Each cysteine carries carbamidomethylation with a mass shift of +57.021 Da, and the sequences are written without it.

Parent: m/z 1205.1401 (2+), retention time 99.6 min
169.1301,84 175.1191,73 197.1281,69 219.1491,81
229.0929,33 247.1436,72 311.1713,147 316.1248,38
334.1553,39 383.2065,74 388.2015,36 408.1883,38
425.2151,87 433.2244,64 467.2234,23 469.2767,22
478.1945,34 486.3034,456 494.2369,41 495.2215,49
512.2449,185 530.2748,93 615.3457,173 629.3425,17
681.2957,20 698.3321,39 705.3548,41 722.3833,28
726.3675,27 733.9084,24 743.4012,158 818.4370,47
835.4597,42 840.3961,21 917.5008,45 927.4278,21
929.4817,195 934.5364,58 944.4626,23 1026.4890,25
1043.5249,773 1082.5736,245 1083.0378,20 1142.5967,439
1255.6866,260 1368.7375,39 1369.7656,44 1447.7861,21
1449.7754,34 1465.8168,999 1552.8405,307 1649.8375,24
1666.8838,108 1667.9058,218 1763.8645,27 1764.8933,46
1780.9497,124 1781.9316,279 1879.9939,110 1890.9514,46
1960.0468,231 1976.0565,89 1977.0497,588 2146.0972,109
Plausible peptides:
1. VFWPVNNSPLLVNWQEPTLR (prob. 99%)
Mods: none | Calculated monoisotopic mass: 2408.2641 Da | Precursor error: +0.6 ppm | Intensity explained: 76% | Bond coverage: 14 of 19 | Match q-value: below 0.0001 | Protein: laccase (SMACR_08663, A0A8S8ZMV0) | Position in protein: 298-317 | Precursor neutral mass: 2408.266 Da | Order not shown by the fragments: V1-F2, P9-L10, P17-L19
Annotation: 175.12 y1+, 197.13 internal-PV, 219.15 a2+, 229.09 internal-NN, 247.14 b2+, 311.17 internal-PVN, 316.12 internal-NNS, 334.16 internal-FW, 383.21 internal-WPV, 425.22 internal-PVNN, 433.22 b3+, 469.28 y4-NH3+, 486.30 y4+, 512.24 internal-PVNNS, 530.27 b4+, 615.35 y5+, 629.34 b5+, 726.37 b6-NH3+, 840.40 b7-NH3+, 927.43 b8-NH3+, 929.48 y7+, 944.46 b8+, 1026.49 y8-NH3+, 1043.52 y8+, 1142.60 y9+, 1255.69 y10+, 1447.79 y12-H2O+, 1465.82 y12+, 1552.84 y13+, 1649.84 b14-NH3+, 1666.88 b14+, 1780.95 y15+, 1879.99 y16+, 1960.05 y17-NH3+, 1977.05 y17+, 2146.10 y18-NH3+

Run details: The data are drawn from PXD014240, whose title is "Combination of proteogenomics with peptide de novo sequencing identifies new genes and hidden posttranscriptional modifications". The biological material was derived from Sordaria macrospora. The sample: strain: R19027 (wild type); genotype: wild type; genome: PRJNA391581; material: mycelium; time: 7 days; medium: BMM liquid medium; method: trypsin digestion, pH 8. Enzyme: trypsin.